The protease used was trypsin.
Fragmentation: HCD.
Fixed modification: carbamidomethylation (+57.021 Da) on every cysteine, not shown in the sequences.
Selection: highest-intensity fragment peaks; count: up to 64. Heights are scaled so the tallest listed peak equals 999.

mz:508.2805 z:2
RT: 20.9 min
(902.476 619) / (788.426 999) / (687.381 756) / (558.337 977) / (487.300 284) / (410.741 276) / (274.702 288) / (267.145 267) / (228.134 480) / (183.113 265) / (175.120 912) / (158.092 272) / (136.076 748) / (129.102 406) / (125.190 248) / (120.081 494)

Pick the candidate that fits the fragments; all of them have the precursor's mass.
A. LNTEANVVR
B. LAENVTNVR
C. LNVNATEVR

Answer: A

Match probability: 99%
Assigned peaks:
- y1, 175.120
- y4, 487.300
- y5, 558.337
- y6, 687.381
- y7, 788.426
- y8, 902.476
- b2, 228.134
- y1-NH3, 158.092